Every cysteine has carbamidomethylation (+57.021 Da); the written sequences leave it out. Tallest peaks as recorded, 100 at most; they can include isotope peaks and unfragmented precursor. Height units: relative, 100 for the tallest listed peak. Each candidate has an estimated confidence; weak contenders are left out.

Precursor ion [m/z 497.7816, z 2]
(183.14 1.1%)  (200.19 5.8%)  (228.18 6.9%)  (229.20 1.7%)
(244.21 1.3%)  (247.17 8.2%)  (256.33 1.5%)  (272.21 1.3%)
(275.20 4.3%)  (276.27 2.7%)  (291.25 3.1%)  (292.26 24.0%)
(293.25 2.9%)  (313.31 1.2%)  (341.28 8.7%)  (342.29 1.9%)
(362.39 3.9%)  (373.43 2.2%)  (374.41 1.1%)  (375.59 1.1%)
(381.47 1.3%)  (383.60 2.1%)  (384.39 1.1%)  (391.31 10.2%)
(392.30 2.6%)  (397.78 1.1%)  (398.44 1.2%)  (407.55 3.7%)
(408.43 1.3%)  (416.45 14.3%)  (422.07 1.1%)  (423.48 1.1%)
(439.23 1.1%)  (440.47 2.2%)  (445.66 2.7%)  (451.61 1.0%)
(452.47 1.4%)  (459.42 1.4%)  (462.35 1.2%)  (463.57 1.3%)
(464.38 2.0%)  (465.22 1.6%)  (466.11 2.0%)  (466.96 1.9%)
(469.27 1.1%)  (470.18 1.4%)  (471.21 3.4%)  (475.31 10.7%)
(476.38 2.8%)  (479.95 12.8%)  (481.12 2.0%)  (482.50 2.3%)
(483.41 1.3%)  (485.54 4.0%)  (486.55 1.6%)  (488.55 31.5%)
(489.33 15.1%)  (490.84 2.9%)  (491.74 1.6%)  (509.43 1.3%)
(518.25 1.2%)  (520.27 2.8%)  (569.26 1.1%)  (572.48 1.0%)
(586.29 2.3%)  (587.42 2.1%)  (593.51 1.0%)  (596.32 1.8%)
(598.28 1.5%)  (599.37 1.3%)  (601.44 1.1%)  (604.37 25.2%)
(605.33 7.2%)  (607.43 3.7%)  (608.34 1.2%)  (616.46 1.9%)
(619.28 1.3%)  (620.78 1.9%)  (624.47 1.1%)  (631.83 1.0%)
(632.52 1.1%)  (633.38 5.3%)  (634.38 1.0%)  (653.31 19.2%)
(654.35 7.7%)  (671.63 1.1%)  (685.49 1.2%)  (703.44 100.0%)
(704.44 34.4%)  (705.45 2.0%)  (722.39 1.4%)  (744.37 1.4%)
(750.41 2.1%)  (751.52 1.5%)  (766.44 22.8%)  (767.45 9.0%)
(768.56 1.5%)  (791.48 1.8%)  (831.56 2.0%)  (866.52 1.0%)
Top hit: YKVEIASGK - very high, 99%
PTMs: none; Molecular formula: C45H75N11O14; Precursor error: -0.9 ppm; Backbone bonds with an ion: 6 of 8; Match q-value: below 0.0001; Residues whose order the peaks leave open: S7-K9
Explained peaks: 275.20 -> b2-NH3, 291.25 -> y3, 292.26 -> b2, 362.39 -> y4, 391.31 -> b3, 392.30 -> b3 iso1, 416.45 -> y8++, 475.31 -> y5, 476.38 -> y5 iso1, 488.55 -> parent-H2O++, 520.27 -> b4, 586.29 -> y6-H2O, 604.37 -> y6, 605.33 -> y6 iso1, 633.38 -> b5, 634.38 -> b5 iso1, 703.44 -> y7

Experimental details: Species: Magallana gigas. Conditions of this sample: material: gill mitochondria; extract: phosphoprotein-enriched mitochondrial proteins. The digesting enzyme was trypsin. Fragment tolerance: 0.5 m/z.